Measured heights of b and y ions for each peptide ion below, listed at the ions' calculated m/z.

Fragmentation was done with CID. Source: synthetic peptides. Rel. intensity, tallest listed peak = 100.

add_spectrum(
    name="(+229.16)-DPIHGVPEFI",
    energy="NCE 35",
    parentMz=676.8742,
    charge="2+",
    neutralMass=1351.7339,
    peaks={1074.578: (1, "b8"), 1008.551: (6, "y9"), 848.483: (100, "b6"), 798.414: (6, "y7"), 749.414: (11, "b5"), 692.393: (16, "b4"), 661.356: (2, "y6"), 611.327: (42, "b9²⁺"), 604.334: (2, "y5"), 555.334: (11, "b3"), 537.793: (26, "b8²⁺"), 505.266: (82, "y4"), 504.779: (2, "y9²⁺"), 473.271: (2, "b7²⁺"), 424.745: (14, "b6²⁺"), 375.211: (14, "b5²⁺"), 345.197: (9, "b1"), 279.170: (8, "y2")}
)

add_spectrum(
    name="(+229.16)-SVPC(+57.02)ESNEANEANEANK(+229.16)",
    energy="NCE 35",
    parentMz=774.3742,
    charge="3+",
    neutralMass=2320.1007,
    peaks={1519.719: (4, "y12"), 1517.674: (11, "b12"), 1446.637: (9, "b11"), 1318.644: (11, "y10"), 1317.594: (11, "b10"), 1203.551: (28, "b9"), 1189.601: (8, "y9"), 1132.514: (25, "b8"), 1118.564: (13, "y8"), 1004.521: (15, "y7"), 1003.472: (13, "b7"), 1002.960: (4, "y16²⁺"), 953.426: (13, "y15²⁺"), 904.900: (4, "y14²⁺"), 889.429: (13, "b6"), 875.478: (38, "y6"), 824.884: (4, "y13²⁺"), 804.441: (53, "y5"), 802.397: (17, "b5"), 760.363: (21, "y12²⁺"), 716.847: (17, "y11²⁺"), 690.398: (36, "y4"), 673.354: (23, "b4"), 595.304: (17, "y9²⁺"), 561.356: (94, "y3"), 559.786: (17, "y8²⁺"), 513.323: (4, "b3"), 490.319: (91, "y2"), 438.243: (8, "y6²⁺"), 416.271: (100, "b2"), 402.724: (6, "y5²⁺"), 376.276: (47, "y1"), 345.703: (4, "y4²⁺"), 317.202: (9, "b1")}
)

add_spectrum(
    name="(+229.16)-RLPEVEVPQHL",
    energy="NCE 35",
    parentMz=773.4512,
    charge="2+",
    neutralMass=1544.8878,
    peaks={1277.741: (33, "b9"), 1160.631: (3, "y10"), 1149.683: (2, "b8"), 1052.630: (100, "b7"), 1047.547: (6, "y9"), 953.562: (59, "b6"), 824.519: (11, "b5"), 821.452: (5, "y7"), 725.451: (18, "b4"), 722.383: (4, "y6"), 707.904: (89, "b10²⁺"), 639.374: (32, "b9²⁺"), 596.408: (1, "b3"), 593.341: (17, "y5"), 580.819: (1, "y10²⁺"), 575.345: (9, "b8²⁺"), 526.819: (6, "b7²⁺"), 499.355: (5, "b2"), 494.272: (36, "y4"), 477.285: (8, "b6²⁺"), 397.219: (1, "y3"), 386.271: (7, "b1"), 269.161: (18, "y2")}
)

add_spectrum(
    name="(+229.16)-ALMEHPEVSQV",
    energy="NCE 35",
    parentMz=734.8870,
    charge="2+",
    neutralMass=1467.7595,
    peaks={1223.629: (3, "b9"), 1136.597: (7, "b8"), 1055.483: (1, "y9"), 1037.529: (10, "b7"), 924.442: (1, "y8"), 908.486: (1, "b6"), 811.433: (79, "b5"), 795.400: (4, "y7"), 676.348: (80, "b10²⁺"), 674.374: (21, "b4"), 658.341: (51, "y6"), 612.318: (29, "b9²⁺"), 568.802: (100, "b8²⁺"), 545.332: (4, "b3"), 519.268: (59, "b7²⁺"), 454.747: (1, "b6²⁺"), 432.245: (2, "y4"), 414.291: (3, "b2"), 406.220: (7, "b5²⁺"), 333.177: (2, "y3"), 301.207: (3, "b1")}
)

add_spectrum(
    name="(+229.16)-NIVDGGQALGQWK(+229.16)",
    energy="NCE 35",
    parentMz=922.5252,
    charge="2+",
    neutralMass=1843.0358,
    peaks={1500.837: (5, "y12"), 1468.775: (6, "b12"), 1387.753: (15, "y11"), 1288.685: (20, "y10"), 1282.695: (10, "b11"), 1173.658: (99, "y9"), 1154.637: (5, "b10"), 1116.636: (7, "y8"), 1097.615: (15, "b9"), 1059.615: (3, "y7"), 984.531: (17, "b8"), 931.556: (7, "y6"), 913.494: (27, "b7"), 860.519: (12, "y5"), 785.435: (6, "b6"), 747.435: (30, "y4"), 728.414: (10, "b5"), 690.414: (6, "y3"), 671.393: (100, "b4"), 587.333: (1, "y9²⁺"), 562.355: (17, "y2"), 556.366: (21, "b3"), 530.311: (4, "y7²⁺"), 457.297: (18, "b2"), 376.276: (13, "y1"), 344.213: (13, "b1")}
)

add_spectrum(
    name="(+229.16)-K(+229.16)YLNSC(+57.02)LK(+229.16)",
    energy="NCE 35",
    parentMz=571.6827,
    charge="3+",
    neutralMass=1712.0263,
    peaks={1126.613: (5, "y7"), 977.618: (5, "b4"), 963.549: (8, "y6"), 863.576: (5, "b3"), 850.465: (32, "y5"), 750.491: (5, "b2"), 736.422: (30, "y4"), 669.386: (25, "b7²⁺"), 649.390: (20, "y3"), 612.844: (52, "b6²⁺"), 587.428: (10, "b1"), 563.810: (48, "y7²⁺"), 532.829: (22, "b5²⁺"), 489.360: (92, "y2"), 482.278: (2, "y6²⁺"), 432.291: (45, "b3²⁺"), 376.276: (100, "y1"), 375.749: (27, "b2²⁺"), 368.715: (2, "y4²⁺"), 325.199: (62, "y3²⁺"), 294.218: (20, "b1²⁺"), 188.642: (8, "y1²⁺")}
)